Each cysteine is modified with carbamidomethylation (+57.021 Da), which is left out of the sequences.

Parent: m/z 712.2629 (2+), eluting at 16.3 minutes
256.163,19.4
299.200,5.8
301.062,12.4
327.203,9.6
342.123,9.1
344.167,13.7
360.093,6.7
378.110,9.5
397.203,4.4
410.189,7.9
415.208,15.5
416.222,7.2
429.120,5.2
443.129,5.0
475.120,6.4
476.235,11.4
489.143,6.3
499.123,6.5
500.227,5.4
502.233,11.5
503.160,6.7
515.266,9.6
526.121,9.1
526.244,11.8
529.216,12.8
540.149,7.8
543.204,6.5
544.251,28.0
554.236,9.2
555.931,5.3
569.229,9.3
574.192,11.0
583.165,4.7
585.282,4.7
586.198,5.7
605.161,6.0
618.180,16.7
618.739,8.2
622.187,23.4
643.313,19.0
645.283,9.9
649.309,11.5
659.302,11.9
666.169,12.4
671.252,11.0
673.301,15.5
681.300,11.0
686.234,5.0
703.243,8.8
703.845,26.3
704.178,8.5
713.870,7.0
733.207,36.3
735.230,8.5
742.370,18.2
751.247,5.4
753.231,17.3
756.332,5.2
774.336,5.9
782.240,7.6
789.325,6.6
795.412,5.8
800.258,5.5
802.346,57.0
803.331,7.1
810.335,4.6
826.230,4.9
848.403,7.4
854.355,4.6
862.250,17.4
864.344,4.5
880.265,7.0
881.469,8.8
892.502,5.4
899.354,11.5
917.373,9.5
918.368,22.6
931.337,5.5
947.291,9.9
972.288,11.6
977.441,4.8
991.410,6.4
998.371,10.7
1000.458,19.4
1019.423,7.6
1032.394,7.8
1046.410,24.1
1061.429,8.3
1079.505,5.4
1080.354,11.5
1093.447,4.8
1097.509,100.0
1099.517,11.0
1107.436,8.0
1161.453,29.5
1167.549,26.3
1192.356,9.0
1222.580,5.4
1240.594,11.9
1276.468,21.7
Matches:
1) TLEAEEEDEDDE (99%)
PTMs: none
Chemical formula: C55H82N12O32
Calculated mass: 1422.5158 Da
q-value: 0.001
Protein: 40S ribosomal protein S19 (PDIGIT_LOCUS10971, A0A9W4UKX2)
Position in protein: 139-150
Protein's organism: Periconia digitata
Measured neutral mass: 1422.511 Da
Termini: one end was not made by the enzyme
Stretches of unproven order: T1-E3, A4-E5
Assigned peaks:
802.346 b7
733.207 y6-H2O
1161.453 b10
544.251 b5
1046.410 b9
622.187 y5
1276.468 b11
862.250 y7-H2O
673.301 b6
526.244 b5-H2O
1080.354 y9
899.354 b8-H2O
378.110 y3
917.373 b8
880.265 y7
503.160 int. EEED
489.143 y4-H2O
397.203 b4-H2O

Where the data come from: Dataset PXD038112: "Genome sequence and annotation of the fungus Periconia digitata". The sample analysed here came from Periconia digitata. The sample: strain: Y3 (CNCM I-4278); material: mycelium. The protease here was trypsin. Source instrument: timsTOF Pro.